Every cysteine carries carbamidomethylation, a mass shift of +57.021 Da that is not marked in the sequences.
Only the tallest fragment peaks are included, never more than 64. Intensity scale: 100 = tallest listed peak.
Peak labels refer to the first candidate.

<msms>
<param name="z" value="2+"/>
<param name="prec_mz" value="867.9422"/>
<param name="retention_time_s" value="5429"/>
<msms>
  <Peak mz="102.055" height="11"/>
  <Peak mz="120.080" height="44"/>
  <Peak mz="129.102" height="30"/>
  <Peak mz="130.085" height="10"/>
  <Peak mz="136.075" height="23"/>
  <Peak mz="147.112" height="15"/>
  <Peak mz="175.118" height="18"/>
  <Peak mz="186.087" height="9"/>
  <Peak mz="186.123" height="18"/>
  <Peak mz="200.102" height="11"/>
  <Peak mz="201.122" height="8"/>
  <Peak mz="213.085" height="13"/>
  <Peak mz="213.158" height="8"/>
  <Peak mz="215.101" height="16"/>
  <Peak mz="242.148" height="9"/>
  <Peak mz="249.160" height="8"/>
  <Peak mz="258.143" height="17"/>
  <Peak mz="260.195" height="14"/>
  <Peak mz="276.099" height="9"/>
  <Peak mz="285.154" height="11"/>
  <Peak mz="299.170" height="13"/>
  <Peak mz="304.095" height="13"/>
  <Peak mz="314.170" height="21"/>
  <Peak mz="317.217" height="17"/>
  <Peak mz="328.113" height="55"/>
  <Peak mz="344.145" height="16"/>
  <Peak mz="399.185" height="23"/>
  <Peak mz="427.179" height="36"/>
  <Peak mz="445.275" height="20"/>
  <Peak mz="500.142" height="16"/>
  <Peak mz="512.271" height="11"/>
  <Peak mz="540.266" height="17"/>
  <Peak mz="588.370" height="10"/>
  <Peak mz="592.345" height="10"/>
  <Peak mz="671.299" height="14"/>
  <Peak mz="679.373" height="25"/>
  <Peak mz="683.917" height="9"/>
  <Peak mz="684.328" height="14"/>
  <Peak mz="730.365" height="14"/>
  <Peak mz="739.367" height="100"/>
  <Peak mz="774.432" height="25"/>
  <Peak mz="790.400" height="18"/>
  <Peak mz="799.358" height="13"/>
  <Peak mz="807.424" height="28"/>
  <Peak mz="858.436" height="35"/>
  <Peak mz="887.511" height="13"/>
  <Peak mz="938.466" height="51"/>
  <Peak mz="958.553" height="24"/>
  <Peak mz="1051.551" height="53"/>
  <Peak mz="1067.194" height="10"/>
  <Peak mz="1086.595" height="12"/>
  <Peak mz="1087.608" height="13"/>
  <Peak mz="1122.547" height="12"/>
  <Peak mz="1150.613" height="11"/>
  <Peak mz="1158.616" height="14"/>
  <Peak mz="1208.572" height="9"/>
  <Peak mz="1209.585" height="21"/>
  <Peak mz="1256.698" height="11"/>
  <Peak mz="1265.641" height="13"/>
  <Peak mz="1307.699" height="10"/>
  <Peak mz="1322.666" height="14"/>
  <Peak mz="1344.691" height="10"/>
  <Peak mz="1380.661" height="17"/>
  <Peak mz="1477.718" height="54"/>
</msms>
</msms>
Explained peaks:
120.080,Imm-F
186.087,GAG internal
186.123,GK internal
213.085,PD internal
213.158,VL internal
215.101,DV internal
258.143,b3
260.195,y2
317.217,y3
328.113,PDD internal
427.179,PDDV internal
445.275,y5
592.345,y6
671.299,PDDVLM internal
679.373,y7
684.328,b7
730.365,y14-H2O^2
739.367,y14^2
790.400,y8-NH3
807.424,y8
938.466,y9
1051.551,y10
1150.613,y11
1265.641,y12
1380.661,y13
1477.718,y14
Suggested sequence: SGIPDDVLMQSFGAGKL [almost certain, 99%]
Modifications: none
Precursor error: +2.3 ppm
Intensity explained: 55%
Backbone bonds with an ion: 12 of 16
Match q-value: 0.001
Termini: one end was not made by the enzyme
Residues the ladder does not order: S1-I3, G13-A14, K16-L17

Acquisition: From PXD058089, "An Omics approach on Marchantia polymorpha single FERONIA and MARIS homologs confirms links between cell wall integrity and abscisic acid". Sample source (organism): Marchantia polymorpha. Experimental condition: run type: fraction series; material: thallus with rhizoids; pooled conditions: Tak-1, Tak-2, Mpfer-1, Mpmri-1; extract: strong cation exchange fractionation; fraction: SCX fraction 6. The digestion used trypsin. Acquisition: HCD on Q Exactive Plus.